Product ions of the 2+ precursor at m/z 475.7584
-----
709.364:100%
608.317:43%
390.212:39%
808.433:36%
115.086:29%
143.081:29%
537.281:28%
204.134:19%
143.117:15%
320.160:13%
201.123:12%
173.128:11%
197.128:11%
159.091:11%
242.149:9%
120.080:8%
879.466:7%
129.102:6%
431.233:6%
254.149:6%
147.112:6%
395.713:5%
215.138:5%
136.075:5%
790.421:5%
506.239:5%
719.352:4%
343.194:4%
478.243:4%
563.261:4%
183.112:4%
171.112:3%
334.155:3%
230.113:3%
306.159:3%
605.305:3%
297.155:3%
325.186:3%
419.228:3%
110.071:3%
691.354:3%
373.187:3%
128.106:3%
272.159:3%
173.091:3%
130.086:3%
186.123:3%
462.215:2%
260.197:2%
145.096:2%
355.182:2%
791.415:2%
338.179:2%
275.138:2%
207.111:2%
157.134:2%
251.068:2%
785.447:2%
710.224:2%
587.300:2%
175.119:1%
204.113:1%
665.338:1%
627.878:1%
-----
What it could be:
1) AAVTAFWGK	very high, 99%
Modified residues: none
Elemental formula: C46H67N11O11
Theoretical neutral mass: 949.5022 Da
Mass error: +0.1 ppm
Intensity explained: 87%
Cleavages seen: 8 of 8
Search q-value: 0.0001
Organism: Bos taurus
Residues the ladder does not order: none
Annotated peaks: 147.112 (y1) | 204.134 (y2) | 390.212 (y3) | 537.281 (y4) | 608.317 (y5) | 709.364 (y6) | 355.182 (y6 2+) | 808.433 (y7) | 879.466 (y8) | 143.081 (b2) | 242.149 (b3) | 343.194 (b4) | 129.102 (y1-H2O) | 130.086 (y1-NH3) | 186.123 (y2-H2O) | 373.187 (y3-NH3) | 691.354 (y6-H2O) | 790.421 (y7-H2O) | 395.713 (y7-H2O 2+) | 431.233 (y8-H2O 2+) | 325.186 (b4-H2O) | 115.086 (a2) | 143.117 (int(AV-CO)) | 145.096 (int(TA-CO)) | 171.112 (int(AV)) | 173.091 (int(TA)) | 173.128 (int(VT-CO)) | 183.112 (int(VT-H2O)) | 201.123 (int(VT)) | 254.149 (int(AVT-H2O)) | 272.159 (int(AVT)) | 306.159 (int(FW-CO)) | 320.160 (int(TAF)) | 334.155 (int(FW)) | 419.228 (int(VTAF)) | 462.215 (int(AFWG)) | 506.239 (int(TAFW)) | 120.080 (immonium F) | 159.091 (immonium W)

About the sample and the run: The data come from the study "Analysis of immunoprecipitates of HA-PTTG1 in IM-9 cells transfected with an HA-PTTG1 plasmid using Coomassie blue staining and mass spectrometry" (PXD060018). The sample under study is from Homo sapiens. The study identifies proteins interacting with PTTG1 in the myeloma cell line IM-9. Experimental condition: strain: IM-9; material: cells; genotype: overexpression of HA-PTTG1; treatment: anti-HA immunoprecipitation (bait HA-PTTG1); extract: anti-HA agarose immunoprecipitate, SDS-PAGE gel bands. Cleavage enzyme: trypsin. Spectra were recorded on LTQ Orbitrap using HCD fragmentation.